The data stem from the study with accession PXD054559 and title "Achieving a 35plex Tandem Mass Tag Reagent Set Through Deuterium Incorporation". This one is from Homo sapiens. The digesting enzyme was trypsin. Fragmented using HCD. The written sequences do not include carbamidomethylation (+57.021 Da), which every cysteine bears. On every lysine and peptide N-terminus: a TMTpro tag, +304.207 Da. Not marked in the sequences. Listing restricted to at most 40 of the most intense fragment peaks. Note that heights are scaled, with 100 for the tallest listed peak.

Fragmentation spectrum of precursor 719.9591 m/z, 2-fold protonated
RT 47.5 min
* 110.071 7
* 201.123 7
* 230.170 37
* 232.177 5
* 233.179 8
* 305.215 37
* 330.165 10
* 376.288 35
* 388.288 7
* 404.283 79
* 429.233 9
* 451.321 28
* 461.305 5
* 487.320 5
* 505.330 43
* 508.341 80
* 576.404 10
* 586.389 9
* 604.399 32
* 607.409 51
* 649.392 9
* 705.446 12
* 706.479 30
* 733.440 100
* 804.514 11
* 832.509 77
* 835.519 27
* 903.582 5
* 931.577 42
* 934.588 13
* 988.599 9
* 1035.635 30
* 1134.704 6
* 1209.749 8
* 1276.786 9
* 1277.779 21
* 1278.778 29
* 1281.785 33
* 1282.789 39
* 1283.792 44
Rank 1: VTVEVVGK (prob. 99%)
Formula: C53[13C]14H117N11[15N]4O18; Calculated mass: 1437.9052 Da; Matched intensity: 75%; Measured neutral mass: 1437.904 Da
Fragment matches:
b4: 733.440
y2: 508.341
b1: 404.283
b5: 832.509
y3: 607.409
b2: 505.330
b6: 931.577
tag ion: 305.215
a1: 376.288
b3: 604.399
y4: 706.479
y7: 1035.635
y1: 451.321
y5: 835.519
y6: 934.588
a4: 705.446
a5: 804.514
int. TVE: 330.165
a3: 576.404
b7: 988.599
b3-H2O: 586.389
int. TVEV: 429.233
int. TV: 201.123
a6: 903.582
b2-H2O: 487.320